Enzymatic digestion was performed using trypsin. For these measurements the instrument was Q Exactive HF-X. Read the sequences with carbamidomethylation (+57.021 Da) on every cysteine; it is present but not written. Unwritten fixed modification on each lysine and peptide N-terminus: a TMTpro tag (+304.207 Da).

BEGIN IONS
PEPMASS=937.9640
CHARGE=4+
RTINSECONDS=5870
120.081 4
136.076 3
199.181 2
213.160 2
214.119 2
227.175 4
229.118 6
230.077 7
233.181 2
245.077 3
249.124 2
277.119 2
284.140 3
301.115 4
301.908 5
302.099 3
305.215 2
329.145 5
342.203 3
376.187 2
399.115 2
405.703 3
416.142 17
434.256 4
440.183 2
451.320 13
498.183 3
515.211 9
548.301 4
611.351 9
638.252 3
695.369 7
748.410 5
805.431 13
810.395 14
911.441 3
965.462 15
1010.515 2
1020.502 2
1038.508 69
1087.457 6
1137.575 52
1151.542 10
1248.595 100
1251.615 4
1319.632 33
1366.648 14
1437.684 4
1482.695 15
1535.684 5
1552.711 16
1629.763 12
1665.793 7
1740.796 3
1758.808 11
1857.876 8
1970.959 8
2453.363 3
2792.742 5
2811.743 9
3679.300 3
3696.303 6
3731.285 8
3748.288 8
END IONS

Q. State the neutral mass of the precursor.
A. 3747.827 Da, from (m/z − 1.00728) × 4.

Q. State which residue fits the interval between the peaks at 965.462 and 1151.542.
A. The two peaks differ by 186.080; this matches tryptophan (W), residue mass 186.079.

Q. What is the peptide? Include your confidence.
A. ENFDEVVNDADIILVEFYAPWCGHCK
Match probability: 0.99

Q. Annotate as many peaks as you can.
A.
120.081: immonium F
136.076: immonium Y
199.181: int. II-CO
213.160: int. LV
214.119: int. VN
227.175: int. II
229.118: int. EV
230.077: int. ND
245.077: int. DE
249.124: int. EF-CO
277.119: int. EF
284.140: int. PW
301.115: int. NDA
302.099: int. DAD
305.215: cleaved tag
329.145: int. VND
342.203: int. DII
376.187: int. VEF
416.142: int. NDAD
434.256: b1
440.183: int. EFY
451.320: y1
515.211: int. APWC
548.301: b2
611.351: y2
638.252: int. PWCGH
695.369: b3
748.410: y3
805.431: y4
810.395: b4
965.462: y5
1010.515: a6
1020.502: b6-H2O
1038.508: b6
1137.575: b7
1151.542: y6
1248.595: y7
1251.615: b8
1319.632: y8
1366.648: b9
1437.684: b10
1482.695: y9
1535.684: b11-NH3
1552.711: b11
1629.763: y10
1665.793: b12
1740.796: y11-H2O
1758.808: y11
1857.876: y12
1970.959: y13